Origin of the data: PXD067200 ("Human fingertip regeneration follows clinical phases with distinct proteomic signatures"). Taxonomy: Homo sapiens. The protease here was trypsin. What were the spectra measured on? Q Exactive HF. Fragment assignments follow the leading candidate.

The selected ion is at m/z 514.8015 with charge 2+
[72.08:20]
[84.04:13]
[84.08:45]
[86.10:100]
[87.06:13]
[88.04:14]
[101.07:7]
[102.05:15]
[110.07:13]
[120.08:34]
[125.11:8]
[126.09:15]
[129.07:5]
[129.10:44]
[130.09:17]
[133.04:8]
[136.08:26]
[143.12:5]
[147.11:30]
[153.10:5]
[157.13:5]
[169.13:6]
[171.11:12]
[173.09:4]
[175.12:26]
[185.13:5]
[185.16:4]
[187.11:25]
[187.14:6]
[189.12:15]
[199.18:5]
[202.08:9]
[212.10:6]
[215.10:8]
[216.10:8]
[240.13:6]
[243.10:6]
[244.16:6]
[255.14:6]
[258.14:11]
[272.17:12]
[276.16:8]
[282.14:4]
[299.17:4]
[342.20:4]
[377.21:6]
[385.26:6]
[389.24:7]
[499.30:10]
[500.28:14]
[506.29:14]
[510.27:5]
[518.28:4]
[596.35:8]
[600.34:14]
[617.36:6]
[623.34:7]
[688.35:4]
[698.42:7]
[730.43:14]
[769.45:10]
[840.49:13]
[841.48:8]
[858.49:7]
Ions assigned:
mz,ion
147.11,y1 +K
276.16,y2 +E
389.24,y3 +I
518.28,y4 +E
617.36,y5 +V
730.43,y6 +L
858.49,y7 +Q
171.11,b1 +(ac)-K
299.17,b2 +Q
129.10,y1-H2O
130.09,y1-NH3
258.14,y2-H2O
840.49,y7-H2O
282.14,b2-NH3
623.34,b5-NH3
143.12,a1
506.29,precursor-NH3++
342.20,internal LVE
72.08,imm V
84.04,imm E-H2O
84.08,imm K-NH3
86.10,imm L/I
101.07,imm Q
102.05,imm E
Interpretation: (ac)-KQLVEIEK
Confidence: 0.85
Precursor mass error: -2.8 ppm | Explained intensity: 51% | Bond coverage: 7 of 7 | Observed mass: 1027.588 Da